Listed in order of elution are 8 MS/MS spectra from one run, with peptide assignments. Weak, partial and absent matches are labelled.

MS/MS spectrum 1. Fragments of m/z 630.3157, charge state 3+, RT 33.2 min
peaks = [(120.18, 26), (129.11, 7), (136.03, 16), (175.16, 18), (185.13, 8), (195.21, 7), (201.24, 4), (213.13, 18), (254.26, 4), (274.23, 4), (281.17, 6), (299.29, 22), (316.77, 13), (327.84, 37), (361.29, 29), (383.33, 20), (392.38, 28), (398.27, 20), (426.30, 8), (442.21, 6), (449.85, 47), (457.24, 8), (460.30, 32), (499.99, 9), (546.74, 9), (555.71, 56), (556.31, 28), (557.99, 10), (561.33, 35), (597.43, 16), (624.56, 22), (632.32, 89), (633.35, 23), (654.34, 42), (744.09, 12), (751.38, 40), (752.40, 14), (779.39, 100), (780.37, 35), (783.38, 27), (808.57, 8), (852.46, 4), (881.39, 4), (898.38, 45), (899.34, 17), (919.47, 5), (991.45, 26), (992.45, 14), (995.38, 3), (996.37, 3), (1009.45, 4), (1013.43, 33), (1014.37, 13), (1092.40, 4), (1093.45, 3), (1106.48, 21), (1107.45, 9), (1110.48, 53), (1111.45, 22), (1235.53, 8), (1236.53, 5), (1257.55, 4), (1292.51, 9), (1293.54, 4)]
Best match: RIQYAFPDN[Deamidated]EGHVSVR (prob. 0.99)
Molecular formula: C83H125N25O26
Monoisotopic mass: 1887.9228 Da
Error: +1.3 ppm
Interpreted peaks: 175.16 -> y1, 274.23 -> y2, 361.29 -> y3, 460.30 -> y4, 597.43 -> y5, 299.29 -> y5²⁺, 654.34 -> y6, 327.84 -> y6²⁺, 783.38 -> y7, 392.38 -> y7²⁺, 898.38 -> y8, 449.85 -> y8²⁺, 1013.43 -> y9, 1110.48 -> y10, 555.71 -> y10²⁺, 1257.55 -> y11, 398.27 -> b3, 561.33 -> b4, 281.17 -> b4²⁺, 632.32 -> b5, 316.77 -> b5²⁺, 779.39 -> b6, 991.45 -> b8, 1106.48 -> b9, 1235.53 -> b10, 1292.51 -> b11, 808.57 -> b14²⁺, 442.21 -> y4-H2O, 881.39 -> y8-NH3, 995.38 -> y9-H2O, 1092.40 -> y10-H2O, 546.74 -> y10-H2O²⁺, 129.11 -> a1, 751.38 -> a6, 624.56 -> parent-H2O³⁺, 120.18 -> immonium F, 136.03 -> immonium Y, 633.35 -> b5 iso1, 780.37 -> b6 iso1, 899.34 -> y8 iso1, 992.45 -> b8 iso1, 1014.37 -> y9 iso1, 1107.45 -> b9 iso1, 1111.45 -> y10 iso1, 1236.53 -> b10 iso1, 1293.54 -> b11 iso1

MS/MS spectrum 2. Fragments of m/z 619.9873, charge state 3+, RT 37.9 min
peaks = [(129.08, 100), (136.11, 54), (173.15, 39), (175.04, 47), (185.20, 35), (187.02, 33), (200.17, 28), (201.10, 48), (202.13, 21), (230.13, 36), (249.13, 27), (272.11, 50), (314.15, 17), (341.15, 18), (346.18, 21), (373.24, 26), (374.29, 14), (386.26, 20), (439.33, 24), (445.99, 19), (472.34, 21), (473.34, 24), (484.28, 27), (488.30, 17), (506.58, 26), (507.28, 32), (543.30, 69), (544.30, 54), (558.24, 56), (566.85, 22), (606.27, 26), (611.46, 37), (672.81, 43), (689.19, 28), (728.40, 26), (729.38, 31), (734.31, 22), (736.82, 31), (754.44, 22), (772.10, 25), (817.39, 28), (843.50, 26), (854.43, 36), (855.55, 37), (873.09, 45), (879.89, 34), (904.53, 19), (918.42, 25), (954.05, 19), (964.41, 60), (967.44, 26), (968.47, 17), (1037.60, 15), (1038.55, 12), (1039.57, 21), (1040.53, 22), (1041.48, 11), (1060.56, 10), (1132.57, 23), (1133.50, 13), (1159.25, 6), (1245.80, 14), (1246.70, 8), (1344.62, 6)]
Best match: LSNAQVIDVTKMPN[Deamidated]NGR (prob. 0.80); alternatively LSNAQVIDVTKMPNN[Deamidated]GR (prob. 0.15)
Positional isomers that this scan does not fully resolve.
Interpreted peaks, assuming the first: 175.04 -> y1, 346.18 -> y3, 558.24 -> y5, 689.19 -> y6, 817.39 -> y7, 918.42 -> y8, 1132.57 -> y10, 566.85 -> y10²⁺, 1344.62 -> y12, 672.81 -> y12²⁺, 736.82 -> y13²⁺, 873.09 -> y16²⁺, 201.10 -> b2, 386.26 -> b4, 173.15 -> a2, 1133.50 -> y10 iso1

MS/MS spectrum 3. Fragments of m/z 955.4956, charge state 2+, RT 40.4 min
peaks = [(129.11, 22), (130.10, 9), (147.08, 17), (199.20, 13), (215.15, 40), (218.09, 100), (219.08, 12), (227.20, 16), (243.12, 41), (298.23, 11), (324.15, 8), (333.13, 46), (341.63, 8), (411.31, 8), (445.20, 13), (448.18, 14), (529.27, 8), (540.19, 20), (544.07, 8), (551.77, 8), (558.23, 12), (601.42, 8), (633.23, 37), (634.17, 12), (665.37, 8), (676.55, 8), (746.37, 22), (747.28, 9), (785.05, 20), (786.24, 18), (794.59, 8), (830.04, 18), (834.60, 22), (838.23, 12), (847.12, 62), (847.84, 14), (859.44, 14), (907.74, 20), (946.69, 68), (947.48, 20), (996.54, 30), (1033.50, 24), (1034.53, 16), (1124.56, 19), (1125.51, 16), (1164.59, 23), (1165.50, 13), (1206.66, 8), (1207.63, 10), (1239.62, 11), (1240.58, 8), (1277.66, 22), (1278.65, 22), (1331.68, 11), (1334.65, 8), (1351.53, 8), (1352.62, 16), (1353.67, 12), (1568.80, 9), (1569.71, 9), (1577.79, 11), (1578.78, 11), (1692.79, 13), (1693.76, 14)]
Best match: EIVSELDKHIIGQDN[Deamidated]AK (prob. 0.99)
Molecular formula: C82H136N22O30
Monoisotopic mass: 1908.9793 Da
Error: -1.4 ppm
Interpreted peaks: 147.08 -> y1, 218.09 -> y2, 333.13 -> y3, 448.18 -> y4, 633.23 -> y6, 746.37 -> y7, 859.44 -> y8, 996.54 -> y9, 1124.56 -> y10, 1239.62 -> y11, 1352.62 -> y12, 1568.80 -> y14, 785.05 -> y14²⁺, 834.60 -> y15²⁺, 243.12 -> b2, 558.23 -> b5, 1164.59 -> b10, 1277.66 -> b11, 1577.79 -> b14, 1692.79 -> b15, 847.12 -> b15²⁺, 129.11 -> y1-H2O, 324.15 -> b3-H2O, 411.31 -> b4-H2O, 540.19 -> b5-H2O, 1033.50 -> b9-H2O, 215.15 -> a2, 946.69 -> parent-H2O²⁺, 634.17 -> y6 iso1, 747.28 -> y7 iso1, 1034.53 -> b9-H2O iso1, 1125.51 -> y10 iso1, 1165.50 -> b10 iso1, 1240.58 -> y11 iso1, 1278.65 -> b11 iso1, 1353.67 -> y12 iso1, 1569.71 -> y14 iso1, 1578.78 -> b14 iso1, 1693.76 -> b15 iso1

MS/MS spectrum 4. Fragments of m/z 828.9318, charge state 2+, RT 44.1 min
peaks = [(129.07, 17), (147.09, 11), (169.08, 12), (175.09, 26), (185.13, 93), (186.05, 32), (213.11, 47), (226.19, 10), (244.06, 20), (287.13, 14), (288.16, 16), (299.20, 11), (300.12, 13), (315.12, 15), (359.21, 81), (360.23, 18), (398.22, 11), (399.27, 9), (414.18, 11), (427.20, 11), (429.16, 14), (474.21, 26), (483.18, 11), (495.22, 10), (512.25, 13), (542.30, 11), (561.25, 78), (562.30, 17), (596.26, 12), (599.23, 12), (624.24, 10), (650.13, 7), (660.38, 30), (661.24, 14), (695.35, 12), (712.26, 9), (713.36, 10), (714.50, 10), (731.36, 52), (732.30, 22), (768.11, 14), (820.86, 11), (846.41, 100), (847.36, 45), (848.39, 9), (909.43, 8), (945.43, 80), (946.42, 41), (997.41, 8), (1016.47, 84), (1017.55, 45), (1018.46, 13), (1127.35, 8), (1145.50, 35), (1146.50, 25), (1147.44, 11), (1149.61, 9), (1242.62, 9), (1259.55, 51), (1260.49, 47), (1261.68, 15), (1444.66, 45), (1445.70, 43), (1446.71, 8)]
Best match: VIGQNEAVDAVSN[Deamidated]AIR (prob. 0.98)
Molecular formula: C69H117N21O26
Monoisotopic mass: 1655.8479 Da
Error: +0.7 ppm
Interpreted peaks: 175.09 -> y1, 288.16 -> y2, 359.21 -> y3, 474.21 -> y4, 561.25 -> y5, 660.38 -> y6, 731.36 -> y7, 846.41 -> y8, 945.43 -> y9, 1016.47 -> y10, 1145.50 -> y11, 1259.55 -> y12, 1444.66 -> y14, 213.11 -> b2, 398.22 -> b4, 512.25 -> b5, 712.26 -> b7, 997.41 -> b10, 713.36 -> y7-H2O, 1127.35 -> y11-H2O, 1242.62 -> y12-NH3, 495.22 -> b5-NH3, 624.24 -> b6-NH3, 695.35 -> b7-NH3, 909.43 -> b9-NH3, 185.13 -> a2, 360.23 -> y3 iso1, 562.30 -> y5 iso1, 661.24 -> y6 iso1, 732.30 -> y7 iso1, 847.36 -> y8 iso1, 946.42 -> y9 iso1, 1017.55 -> y10 iso1, 1146.50 -> y11 iso1, 1260.49 -> y12 iso1, 1445.70 -> y14 iso1

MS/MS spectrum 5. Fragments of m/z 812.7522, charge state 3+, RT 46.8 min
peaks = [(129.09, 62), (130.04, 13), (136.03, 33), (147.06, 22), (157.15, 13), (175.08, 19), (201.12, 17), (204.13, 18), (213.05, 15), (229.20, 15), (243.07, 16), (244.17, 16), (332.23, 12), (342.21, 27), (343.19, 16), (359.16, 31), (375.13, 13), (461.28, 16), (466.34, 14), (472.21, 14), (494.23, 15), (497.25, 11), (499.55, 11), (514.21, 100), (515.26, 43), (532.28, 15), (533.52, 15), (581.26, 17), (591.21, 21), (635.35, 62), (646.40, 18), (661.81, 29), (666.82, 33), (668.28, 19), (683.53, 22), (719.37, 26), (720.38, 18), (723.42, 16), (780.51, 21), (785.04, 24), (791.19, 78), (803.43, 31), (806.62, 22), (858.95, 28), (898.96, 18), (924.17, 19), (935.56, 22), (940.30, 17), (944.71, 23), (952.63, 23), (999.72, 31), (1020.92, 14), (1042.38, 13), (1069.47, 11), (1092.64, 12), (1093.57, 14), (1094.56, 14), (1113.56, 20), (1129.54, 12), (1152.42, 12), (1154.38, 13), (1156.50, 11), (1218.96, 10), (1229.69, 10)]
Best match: RDATFKPDYLDGLVM[Oxidation]HVEKGK picked at isotope +1 (prob. 0.99)
Molecular formula: C108H171N29O33S
Monoisotopic mass: 2434.2315 Da
Interpreted peaks: 147.06 -> y1, 204.13 -> y2, 332.23 -> y3, 461.28 -> y4, 472.21 -> y8²⁺, 1113.56 -> y10, 858.95 -> y15²⁺, 591.21 -> b5, 719.37 -> b6, 466.34 -> b8²⁺, 661.81 -> b11²⁺, 129.09 -> a1 or y1-H2O, 806.62 -> parent-H2O³⁺, 136.03 -> immonium Y

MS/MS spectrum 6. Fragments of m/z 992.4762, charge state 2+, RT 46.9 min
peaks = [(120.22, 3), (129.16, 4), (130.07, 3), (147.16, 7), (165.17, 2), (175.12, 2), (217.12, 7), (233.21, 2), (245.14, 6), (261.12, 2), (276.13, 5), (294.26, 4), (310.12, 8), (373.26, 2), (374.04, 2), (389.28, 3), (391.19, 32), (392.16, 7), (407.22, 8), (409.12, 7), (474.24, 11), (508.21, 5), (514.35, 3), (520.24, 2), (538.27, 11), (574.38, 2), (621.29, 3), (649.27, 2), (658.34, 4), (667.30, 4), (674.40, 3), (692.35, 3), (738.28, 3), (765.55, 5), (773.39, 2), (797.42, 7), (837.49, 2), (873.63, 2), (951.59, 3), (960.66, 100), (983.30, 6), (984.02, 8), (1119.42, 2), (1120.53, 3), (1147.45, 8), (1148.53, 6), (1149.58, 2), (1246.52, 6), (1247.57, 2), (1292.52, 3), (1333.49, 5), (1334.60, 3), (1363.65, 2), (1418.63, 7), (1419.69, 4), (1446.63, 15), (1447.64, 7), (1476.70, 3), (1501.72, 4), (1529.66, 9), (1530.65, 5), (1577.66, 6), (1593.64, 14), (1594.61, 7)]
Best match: FQDEEVQRDVSIMPYK (prob. 0.85); alternatively something unlisted (prob. 0.15)
Molecular formula: C87H134N22O29S
Monoisotopic mass: 1982.9408 Da
Error: -1.5 ppm
Interpreted peaks: 147.16 -> y1, 310.12 -> y2, 407.22 -> y3, 538.27 -> y4, 738.28 -> y6, 837.49 -> y7, 1593.64 -> y13, 797.42 -> y13²⁺, 276.13 -> b2, 391.19 -> b3, 649.27 -> b5, 1147.45 -> b9, 1246.52 -> b10, 1333.49 -> b11, 1446.63 -> b12, 1577.66 -> b13, 374.04 -> b3-NH3, 621.29 -> a5, 1119.42 -> a9, 1418.63 -> a12, 392.16 -> b3 iso1, 1148.53 -> b9 iso1, 1247.57 -> b10 iso1, 1334.60 -> b11 iso1, 1594.61 -> y13 iso1

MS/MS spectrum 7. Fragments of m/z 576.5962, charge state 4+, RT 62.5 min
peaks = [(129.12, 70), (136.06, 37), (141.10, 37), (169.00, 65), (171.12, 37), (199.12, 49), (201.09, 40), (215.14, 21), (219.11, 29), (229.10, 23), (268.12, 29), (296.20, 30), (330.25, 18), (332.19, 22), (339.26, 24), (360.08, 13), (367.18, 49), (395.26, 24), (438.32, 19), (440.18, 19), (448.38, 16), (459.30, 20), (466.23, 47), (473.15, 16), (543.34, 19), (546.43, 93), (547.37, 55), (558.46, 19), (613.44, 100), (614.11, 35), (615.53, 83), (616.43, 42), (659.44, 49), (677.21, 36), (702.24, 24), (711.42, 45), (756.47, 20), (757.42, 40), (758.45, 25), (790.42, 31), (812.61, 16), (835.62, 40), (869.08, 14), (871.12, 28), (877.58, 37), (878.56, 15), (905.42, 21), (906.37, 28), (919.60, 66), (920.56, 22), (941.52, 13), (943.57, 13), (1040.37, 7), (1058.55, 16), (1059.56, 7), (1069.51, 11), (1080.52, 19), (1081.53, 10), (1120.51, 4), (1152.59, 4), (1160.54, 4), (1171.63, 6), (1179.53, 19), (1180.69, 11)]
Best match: APVVVPAGVDVKIN[Deamidated]GQVITIKGK (prob. 0.90); alternatively APVVVPAGVDVKINGQ[Deamidated]VITIKGK (prob. 0.05)
Positional isomers that this scan does not fully resolve.
Molecular formula: C105H183N27O30
Monoisotopic mass: 2302.3624 Da
Error: -2.9 ppm
Interpreted peaks, assuming the first: 332.19 -> y3, 546.43 -> y5, 659.44 -> y6, 330.25 -> y6²⁺, 758.45 -> y7, 943.57 -> y9, 1058.55 -> y10, 1171.63 -> y11, 757.42 -> y14²⁺, 835.62 -> y16²⁺, 871.12 -> y17²⁺, 919.60 -> y18²⁺, 613.44 -> y18³⁺, 169.00 -> b2, 268.12 -> b3, 367.18 -> b4, 466.23 -> b5, 790.42 -> b9, 905.42 -> b10, 129.12 -> y1-H2O, 141.10 -> a2, 1059.56 -> y10 iso1

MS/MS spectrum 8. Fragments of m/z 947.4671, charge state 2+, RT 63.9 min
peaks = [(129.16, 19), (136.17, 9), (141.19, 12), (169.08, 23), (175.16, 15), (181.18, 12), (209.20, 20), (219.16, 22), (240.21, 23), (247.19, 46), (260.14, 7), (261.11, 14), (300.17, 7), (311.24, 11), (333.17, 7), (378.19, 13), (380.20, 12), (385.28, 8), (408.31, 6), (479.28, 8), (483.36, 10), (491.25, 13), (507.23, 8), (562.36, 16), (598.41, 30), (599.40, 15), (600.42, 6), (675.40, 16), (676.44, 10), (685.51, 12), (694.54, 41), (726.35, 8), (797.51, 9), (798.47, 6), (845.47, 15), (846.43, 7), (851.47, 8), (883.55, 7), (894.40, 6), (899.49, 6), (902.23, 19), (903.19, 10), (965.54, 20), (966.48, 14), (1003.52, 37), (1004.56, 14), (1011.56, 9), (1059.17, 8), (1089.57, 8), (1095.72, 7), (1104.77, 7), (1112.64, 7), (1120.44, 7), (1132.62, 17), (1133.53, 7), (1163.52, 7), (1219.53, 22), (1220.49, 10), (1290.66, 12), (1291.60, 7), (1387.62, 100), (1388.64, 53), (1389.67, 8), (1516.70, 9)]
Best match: VFMQ[Deamidated]PASEGTGIIAGGAMR (prob. 0.95)
Molecular formula: C81H132N22O26S2
Monoisotopic mass: 1892.9125 Da
Error: +3.8 ppm
Interpreted peaks: 175.16 -> y1, 491.25 -> y5, 562.36 -> y6, 845.47 -> y9, 1003.52 -> y11, 1132.62 -> y12, 1290.66 -> y14, 1387.62 -> y15, 694.54 -> y15²⁺, 1516.70 -> y16, 247.19 -> b2, 378.19 -> b3, 507.23 -> b4, 685.51 -> y15-H2O²⁺, 1089.57 -> b11-NH3, 219.16 -> a2, 479.28 -> a4, 675.40 -> y7 or b6, 1219.53 -> b12 or y13, 846.43 -> y9 iso1, 1004.56 -> y11 iso1, 1133.53 -> y12 iso1, 1291.60 -> y14 iso1, 1388.64 -> y15 iso1

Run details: Digestion enzyme: trypsin. The fragmentation method was HCD, and the measurements were made on Orbitrap Fusion. Fragment m/z values are accurate only to about 0.5.